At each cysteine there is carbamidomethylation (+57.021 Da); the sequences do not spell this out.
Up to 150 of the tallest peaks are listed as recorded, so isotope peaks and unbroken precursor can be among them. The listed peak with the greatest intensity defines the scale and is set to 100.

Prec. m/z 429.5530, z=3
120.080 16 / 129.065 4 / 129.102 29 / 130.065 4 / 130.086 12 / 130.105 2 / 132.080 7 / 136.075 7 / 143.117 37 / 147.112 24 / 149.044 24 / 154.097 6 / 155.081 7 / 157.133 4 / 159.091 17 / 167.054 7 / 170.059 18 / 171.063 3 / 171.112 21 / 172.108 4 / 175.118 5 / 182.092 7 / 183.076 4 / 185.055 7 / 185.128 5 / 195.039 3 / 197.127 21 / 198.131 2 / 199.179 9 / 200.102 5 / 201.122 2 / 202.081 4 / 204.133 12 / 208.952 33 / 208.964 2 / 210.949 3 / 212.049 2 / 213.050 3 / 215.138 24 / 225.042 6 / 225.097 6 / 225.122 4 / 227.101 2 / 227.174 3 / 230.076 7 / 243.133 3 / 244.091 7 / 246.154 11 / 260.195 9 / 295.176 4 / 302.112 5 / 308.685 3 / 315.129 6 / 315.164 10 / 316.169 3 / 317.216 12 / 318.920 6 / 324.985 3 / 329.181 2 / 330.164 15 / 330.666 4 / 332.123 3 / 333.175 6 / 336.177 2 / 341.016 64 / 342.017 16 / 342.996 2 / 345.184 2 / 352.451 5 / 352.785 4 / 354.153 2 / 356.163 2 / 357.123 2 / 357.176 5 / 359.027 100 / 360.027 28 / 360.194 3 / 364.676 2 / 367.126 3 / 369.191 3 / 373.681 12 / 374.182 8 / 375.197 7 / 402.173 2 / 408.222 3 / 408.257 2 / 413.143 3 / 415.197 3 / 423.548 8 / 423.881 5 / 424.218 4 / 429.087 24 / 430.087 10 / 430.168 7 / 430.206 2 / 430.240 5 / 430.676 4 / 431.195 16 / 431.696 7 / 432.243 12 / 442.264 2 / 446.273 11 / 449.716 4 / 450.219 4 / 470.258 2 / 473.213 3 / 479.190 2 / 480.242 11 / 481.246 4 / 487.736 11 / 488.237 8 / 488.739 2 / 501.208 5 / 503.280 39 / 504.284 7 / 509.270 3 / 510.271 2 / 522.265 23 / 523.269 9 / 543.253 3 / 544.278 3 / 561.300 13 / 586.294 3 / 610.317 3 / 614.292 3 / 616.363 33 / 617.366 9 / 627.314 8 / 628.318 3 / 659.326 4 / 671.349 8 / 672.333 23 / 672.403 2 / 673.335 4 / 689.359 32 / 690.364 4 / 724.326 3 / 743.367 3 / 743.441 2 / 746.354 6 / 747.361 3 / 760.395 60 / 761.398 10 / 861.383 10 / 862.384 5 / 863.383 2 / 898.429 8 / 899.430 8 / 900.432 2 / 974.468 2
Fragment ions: 175.118: y1, 246.154: y2, 375.197: y3, 522.265: y4, 659.326: y5, 330.164: y5²⁺, 746.354: y6, 373.681: y6²⁺, 861.383: y7, 431.195: y7²⁺, 974.468: y8, 487.736: y8²⁺, 544.278: y9²⁺, 200.102: b2, 364.676: y6-H2O²⁺, 182.092: b2-H2O, 183.076: b2-NH3, 295.176: b3-H2O, 408.257: b4-H2O, 610.317: b6-H2O, 172.108: a2, 423.548: precursor-H2O³⁺, 120.080: F immonium, 330.666: y5²⁺ isotope, 374.182: y6²⁺ isotope, 423.881: precursor-H2O³⁺ isotope, 424.218: precursor-H2O³⁺ 2nd isotope, 431.696: y7²⁺ isotope, 488.237: y8²⁺ isotope, 488.739: y8²⁺ 2nd isotope, 523.269: y4 isotope, 747.361: y6 isotope, 862.384: y7 isotope, 863.383: y7 2nd isotope
Best match: QALIDSHFEAR (99%)
PTMs: none; Chemical formula: C56H87N17O18; Intensity explained: 17%; Cleavages seen: 9 of 10; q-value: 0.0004; Precursor neutral mass: 1285.637 Da; Peptide ends: one end was not made by the enzyme

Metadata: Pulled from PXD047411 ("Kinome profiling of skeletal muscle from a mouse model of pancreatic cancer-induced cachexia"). The material is from Mus musculus. The proteins underwent trypsin digestion. Instrument used: Q Exactive HF. Fragmentation used: HCD.